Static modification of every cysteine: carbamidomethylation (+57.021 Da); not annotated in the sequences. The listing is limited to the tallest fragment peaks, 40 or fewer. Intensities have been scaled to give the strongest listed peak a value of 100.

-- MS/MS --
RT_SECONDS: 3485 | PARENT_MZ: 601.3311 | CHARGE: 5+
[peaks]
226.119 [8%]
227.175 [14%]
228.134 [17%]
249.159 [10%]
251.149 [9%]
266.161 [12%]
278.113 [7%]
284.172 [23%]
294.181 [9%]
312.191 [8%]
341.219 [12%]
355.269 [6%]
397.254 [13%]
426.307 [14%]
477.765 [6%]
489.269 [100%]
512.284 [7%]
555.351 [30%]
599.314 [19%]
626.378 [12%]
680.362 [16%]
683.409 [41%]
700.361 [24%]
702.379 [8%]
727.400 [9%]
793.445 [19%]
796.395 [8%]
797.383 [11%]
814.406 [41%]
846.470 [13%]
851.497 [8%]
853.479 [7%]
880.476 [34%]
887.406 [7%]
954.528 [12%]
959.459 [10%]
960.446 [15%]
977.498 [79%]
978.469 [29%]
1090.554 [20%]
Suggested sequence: KLLAEAGYTADKPLTINLLYNTSDLHK
Probability correct: 99%
Other contenders: nothing close
PTMs: none; Molecular formula: C136H220N34O42; Bonds covered: 12 of 26; Protein match: Periplasmic oligopeptide-binding protein OppA (oppA, P23843); Residues: 372-398
Peaks accounted for: LL internal at 227.18, IN internal at 228.13, LH internal at 251.15, y2-H2O at 266.16, YN internal at 278.11, y2 at 284.17, PLT-H2O internal at 294.18, PLT internal at 312.19, INL internal at 341.22, b3 at 355.27, y3 at 397.25, b4 at 426.31, y4 at 512.28, b5 at 555.35, y5 at 599.31, b7 at 683.41, y6 at 700.36, b14-H2O++ at 727.40, y7-H2O at 796.40, y7-NH3 at 797.38, y7 at 814.41, b8 at 846.47, y8-H2O at 959.46, y8-NH3 at 960.45, y9 at 1090.55

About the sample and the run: Sample source (organism): Escherichia coli. Proteolytic enzyme: trypsin. The instrument in this experiment was Q Exactive; ions were fragmented by HCD.